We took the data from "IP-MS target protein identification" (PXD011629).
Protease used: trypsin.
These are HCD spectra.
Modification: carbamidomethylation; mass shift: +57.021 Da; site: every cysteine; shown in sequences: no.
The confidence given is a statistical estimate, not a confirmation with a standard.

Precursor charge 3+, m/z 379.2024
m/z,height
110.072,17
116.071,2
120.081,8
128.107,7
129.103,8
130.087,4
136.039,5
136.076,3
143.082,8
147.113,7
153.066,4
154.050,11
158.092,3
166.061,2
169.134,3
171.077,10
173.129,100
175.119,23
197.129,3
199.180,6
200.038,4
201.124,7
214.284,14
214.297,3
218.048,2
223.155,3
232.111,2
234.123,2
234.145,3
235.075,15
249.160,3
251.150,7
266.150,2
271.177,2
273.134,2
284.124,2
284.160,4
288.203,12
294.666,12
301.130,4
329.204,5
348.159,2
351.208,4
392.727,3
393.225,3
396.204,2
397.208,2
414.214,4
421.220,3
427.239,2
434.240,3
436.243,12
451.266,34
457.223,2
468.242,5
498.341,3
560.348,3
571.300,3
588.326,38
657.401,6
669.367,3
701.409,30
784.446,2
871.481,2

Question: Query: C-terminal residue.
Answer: Arginine (R)

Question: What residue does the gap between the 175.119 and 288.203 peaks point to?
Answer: Spacing 113.084 -> leucine or isoleucine (L/I), residue mass 113.084.

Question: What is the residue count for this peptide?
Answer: The peptide has 9 residues.

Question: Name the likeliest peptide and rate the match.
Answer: SLSM(ox)LHYIR
Conf.: almost certain
Also possible: none close

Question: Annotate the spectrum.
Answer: y1 (175.119), y2 (288.203), y3 (451.266), y4 (588.326), y4(2+) (294.666), y5 (701.409), y5(2+) (351.208), y7(2+) (468.242), b2 (201.124), y1-17 (158.092), y2-17 (271.177), y3-17 (434.240), y4-17 (571.300), y6-64 (784.446), y7-64 (871.481), y7-64(2+) (436.243), a2 (173.129), internal LH-28 (223.155), internal SM(ox) (235.075), internal LH (251.150), internal HY-28 (273.134), internal HY (301.130), internal LSM(ox) (348.159), internal LHY (414.214), immonium H (110.072), immonium Y (136.076)

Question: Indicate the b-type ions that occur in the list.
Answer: b2.

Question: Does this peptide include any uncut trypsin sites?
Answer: No missed cleavages.

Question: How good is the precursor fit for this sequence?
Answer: We calculate m/z 379.2025, so the error is -0.2 ppm.

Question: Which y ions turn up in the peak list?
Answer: y1, y2, y3, y4, y5 and y7.